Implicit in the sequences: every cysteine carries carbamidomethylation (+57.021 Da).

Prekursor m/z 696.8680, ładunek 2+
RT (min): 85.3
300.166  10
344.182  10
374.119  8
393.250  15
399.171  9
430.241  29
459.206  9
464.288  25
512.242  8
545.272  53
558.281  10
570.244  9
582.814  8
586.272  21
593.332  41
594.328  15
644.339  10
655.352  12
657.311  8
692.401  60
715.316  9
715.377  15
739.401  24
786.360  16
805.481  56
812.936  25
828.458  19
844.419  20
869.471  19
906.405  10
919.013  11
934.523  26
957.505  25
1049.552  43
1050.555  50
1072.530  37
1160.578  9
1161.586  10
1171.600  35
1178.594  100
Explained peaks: 344.182 b3 | 374.119 int. EDE | 393.250 y3 | 459.206 b4 | 464.288 y4 | 570.244 b5-H2O | 593.332 y5 | 692.401 y6 | 805.481 y7 | 934.523 y8 | 1049.552 y9 | 1050.555 y9 13C | 1160.578 y10-H2O | 1161.586 y10-NH3 | 1178.594 y10
What it could be:
#1 TIEDELVEAFVK (prob. 99%)
Modifications: none
Calculated mass: 1391.7184 Da
Precursor error: +2.2 ppm
Matched intensity: 51%
Cleavages seen: 8 of 11
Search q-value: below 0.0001
Precursor neutral mass: 1391.721 Da

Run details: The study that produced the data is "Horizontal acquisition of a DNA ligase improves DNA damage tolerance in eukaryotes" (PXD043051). Origin (species): Adineta vaga. The sample: material: whole animal soluble protein extract. Digestion protease: trypsin. Analysis was carried out on timsTOF Pro.